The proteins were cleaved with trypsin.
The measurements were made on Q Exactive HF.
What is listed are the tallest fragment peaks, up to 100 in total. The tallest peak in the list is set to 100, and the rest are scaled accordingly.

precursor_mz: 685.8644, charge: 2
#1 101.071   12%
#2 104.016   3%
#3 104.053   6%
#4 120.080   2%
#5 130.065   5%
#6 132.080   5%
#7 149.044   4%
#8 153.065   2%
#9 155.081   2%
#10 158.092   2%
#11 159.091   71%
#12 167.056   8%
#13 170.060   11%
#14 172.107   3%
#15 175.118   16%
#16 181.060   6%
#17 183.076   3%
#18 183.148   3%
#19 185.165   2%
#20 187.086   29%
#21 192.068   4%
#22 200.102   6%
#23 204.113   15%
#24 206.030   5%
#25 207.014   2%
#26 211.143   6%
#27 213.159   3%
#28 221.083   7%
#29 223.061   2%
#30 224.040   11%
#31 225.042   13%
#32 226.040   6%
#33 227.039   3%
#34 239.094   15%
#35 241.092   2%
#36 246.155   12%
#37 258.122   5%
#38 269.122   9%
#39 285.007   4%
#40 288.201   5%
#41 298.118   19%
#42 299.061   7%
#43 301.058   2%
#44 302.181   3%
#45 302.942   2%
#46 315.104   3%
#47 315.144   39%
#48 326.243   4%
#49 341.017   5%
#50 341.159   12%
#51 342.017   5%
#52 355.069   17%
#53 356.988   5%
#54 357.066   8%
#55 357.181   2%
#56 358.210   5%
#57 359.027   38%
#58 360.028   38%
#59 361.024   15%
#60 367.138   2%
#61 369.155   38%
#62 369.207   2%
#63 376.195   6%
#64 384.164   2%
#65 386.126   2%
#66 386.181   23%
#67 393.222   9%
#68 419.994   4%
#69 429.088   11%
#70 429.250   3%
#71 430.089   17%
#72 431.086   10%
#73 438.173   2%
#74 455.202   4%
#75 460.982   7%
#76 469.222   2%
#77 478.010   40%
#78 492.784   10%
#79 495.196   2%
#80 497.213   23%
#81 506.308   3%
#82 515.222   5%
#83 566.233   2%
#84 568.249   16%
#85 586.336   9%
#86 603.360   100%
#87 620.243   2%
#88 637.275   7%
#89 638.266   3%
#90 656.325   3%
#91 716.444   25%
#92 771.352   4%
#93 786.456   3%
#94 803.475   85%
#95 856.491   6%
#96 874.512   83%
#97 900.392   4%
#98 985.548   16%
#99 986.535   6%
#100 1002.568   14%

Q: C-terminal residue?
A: Arginine, R.

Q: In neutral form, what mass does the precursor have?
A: 1369.714 Da, where the mass equals 2 times (m/z − 1.00728).

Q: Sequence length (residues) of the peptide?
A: 12 residues in total.

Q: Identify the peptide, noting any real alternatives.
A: (-17.03)-QAWQASLPLFAR
Conf.: 0.99

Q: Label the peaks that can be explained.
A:
603.360: y5
803.475: y7
874.512: y8
159.091: W immonium
315.144: internal-WQ
369.155: b3
716.444: y6
497.213: b4
386.181: internal-AWQ
175.118: y1
568.249: b5
985.548: y9-17
1002.568: y9
246.155: y2
101.071: Q immonium
341.159: a3
492.784: y9-18^2
586.336: y5-17
393.222: y3
637.275: b6-18
211.143: internal-LP
200.102: internal-QA
376.195: y3-17
358.210: internal-PLF
258.122: internal-AW
183.148: internal-LP-28
183.076: b2
506.308: y4
429.250: y8-17^2
172.107: internal-QA-28
786.456: y7-17
155.081: a2
158.092: y1-17
120.080: F immonium
469.222: a4

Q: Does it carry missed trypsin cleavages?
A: No, none.

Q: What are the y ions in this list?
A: y1, y2, y3, y4, y5, y6, y7, y8 and y9.

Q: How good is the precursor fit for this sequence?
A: The error is 0.0 ppm relative to the theoretical m/z of 685.8644.